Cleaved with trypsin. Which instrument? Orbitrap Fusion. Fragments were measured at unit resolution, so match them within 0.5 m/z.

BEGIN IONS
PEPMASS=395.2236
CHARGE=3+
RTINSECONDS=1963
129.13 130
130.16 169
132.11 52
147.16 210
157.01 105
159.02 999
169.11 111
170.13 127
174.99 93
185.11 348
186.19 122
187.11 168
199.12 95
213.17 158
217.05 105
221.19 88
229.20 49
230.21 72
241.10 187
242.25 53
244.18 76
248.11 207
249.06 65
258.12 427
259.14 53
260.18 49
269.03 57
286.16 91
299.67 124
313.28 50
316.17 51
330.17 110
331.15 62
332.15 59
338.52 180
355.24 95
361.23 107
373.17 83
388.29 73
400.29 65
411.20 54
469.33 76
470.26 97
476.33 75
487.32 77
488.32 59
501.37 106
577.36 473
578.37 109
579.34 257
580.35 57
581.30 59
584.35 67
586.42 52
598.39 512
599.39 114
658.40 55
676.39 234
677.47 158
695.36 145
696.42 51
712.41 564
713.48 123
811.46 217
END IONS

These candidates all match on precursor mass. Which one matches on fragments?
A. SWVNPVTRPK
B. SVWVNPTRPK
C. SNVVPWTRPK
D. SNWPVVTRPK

B, that is, SVWVNPTRPK.

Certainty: 98%
Matched peaks: y1-H2O at 129.13; y1 at 147.16; imm. W at 159.02; b2-H2O at 169.11; b2 at 187.11; y2 at 244.18; y5^2 at 299.67; b3-H2O at 355.24; b3 at 373.17; y3 at 400.29; y4 at 501.37; y5-NH3 at 581.30; b5 at 586.42; y5 at 598.39; y5 13C at 599.39; y6-NH3 at 695.36; y6-NH3 13C at 696.42; y6 at 712.41; y6 13C at 713.48; y7 at 811.46